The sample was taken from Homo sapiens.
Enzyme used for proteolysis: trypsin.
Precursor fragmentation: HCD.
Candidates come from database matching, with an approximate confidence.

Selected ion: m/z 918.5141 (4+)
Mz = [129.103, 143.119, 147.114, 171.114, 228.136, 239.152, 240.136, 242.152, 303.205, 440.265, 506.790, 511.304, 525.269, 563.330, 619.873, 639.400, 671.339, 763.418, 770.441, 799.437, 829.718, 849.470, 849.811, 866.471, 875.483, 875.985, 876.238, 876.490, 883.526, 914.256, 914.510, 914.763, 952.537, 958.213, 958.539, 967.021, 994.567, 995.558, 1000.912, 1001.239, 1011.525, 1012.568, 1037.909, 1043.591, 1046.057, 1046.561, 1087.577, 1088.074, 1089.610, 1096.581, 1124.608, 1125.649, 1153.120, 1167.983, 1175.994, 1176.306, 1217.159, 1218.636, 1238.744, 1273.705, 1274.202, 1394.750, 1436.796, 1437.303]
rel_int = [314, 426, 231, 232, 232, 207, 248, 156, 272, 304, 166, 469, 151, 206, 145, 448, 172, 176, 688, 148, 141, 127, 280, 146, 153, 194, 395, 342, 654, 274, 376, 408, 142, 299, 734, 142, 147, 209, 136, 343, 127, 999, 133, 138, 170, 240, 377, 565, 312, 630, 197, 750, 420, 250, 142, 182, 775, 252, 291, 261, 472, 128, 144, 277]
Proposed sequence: AVGESVQKPLDYYRVNLTGTIQLLEIMKAHGVK, secure, 99%
Formula: C165H272N44O48S
Calculated monoisotopic mass: 3669.9916 Da
Error: +9.7 ppm
Backbone bonds with an ion: 20 of 32
Organism: Homo sapiens
Peak annotations: 129.103 (y1-H2O+); 143.119 (a2+); 147.114 (y1+); 171.114 (b2+); 228.136 (b3+); 242.152 (int. IQ); 303.205 (y3+); 440.265 (y4+); 506.790 (y9++); 511.304 (y5+); 525.269 (b6-H2O+); 563.330 (y10++); 619.873 (y11++); 639.400 (y6+); 671.339 (b7+); 770.441 (y7+); 799.437 (b8+); 849.470 (b23+++); 849.811 (y22+++); 875.985 (y31++++); 876.238 (y31++++ isotope); 876.490 (y31++++ 2nd isotope); 883.526 (y8+); 914.256 (p-NH3++++); 914.510 (p-NH3++++ isotope); 914.763 (p-NH3++++ 2nd isotope); 958.213 (y25+++); 967.021 (b17++); 994.567 (y9-H2O+); 1000.912 (y26+++); 1001.239 (y26+++ isotope); 1012.568 (y9+); 1043.591 (y27+++); 1046.057 (b19++); 1046.561 (b19++ isotope); 1087.577 (b20-H2O++); 1088.074 (b20-NH3++); 1096.581 (b20++); 1124.608 (b11+); 1125.649 (y10+); 1153.120 (b21++); 1217.159 (b22++); 1238.744 (y11+); 1273.705 (b23++); 1274.202 (b23++ isotope); 1394.750 (b25++); 1436.796 (y25++); 1437.303 (y25++ isotope)